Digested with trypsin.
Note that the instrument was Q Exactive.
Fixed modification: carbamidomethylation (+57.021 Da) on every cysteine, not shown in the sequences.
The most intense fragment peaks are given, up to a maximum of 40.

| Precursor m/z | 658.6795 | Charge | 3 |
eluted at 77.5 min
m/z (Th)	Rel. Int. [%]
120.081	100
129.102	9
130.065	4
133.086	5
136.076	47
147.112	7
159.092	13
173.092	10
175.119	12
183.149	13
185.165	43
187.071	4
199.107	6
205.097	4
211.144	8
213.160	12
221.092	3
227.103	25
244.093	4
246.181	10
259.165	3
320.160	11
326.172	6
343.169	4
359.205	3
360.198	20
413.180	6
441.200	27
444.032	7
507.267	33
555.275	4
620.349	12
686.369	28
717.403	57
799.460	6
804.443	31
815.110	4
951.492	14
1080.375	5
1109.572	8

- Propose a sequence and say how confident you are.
  IVTAFFGEGTFSPLFGQR (prob. 99%)

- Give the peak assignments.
  Imm-F = 120.081, int TA = 173.092, y1 = 175.119, int PL-CO = 183.149, a2 = 185.165, int GE = 187.071, int FG = 205.097, int PL = 211.144, b2 = 213.160, int GEG = 244.093, int TAF = 320.160, y3-NH3 = 343.169, y6(2+) = 359.205, y3 = 360.198, y4 = 507.267, y5 = 620.349, y6 = 717.403, y7 = 804.443, y10 = 1109.572

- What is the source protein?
  phosphoglycolate phosphatase (FUT82_07355, A0A0B7GTT1, Treponema phagedenis), residues 121 to 138.

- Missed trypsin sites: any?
  No, none.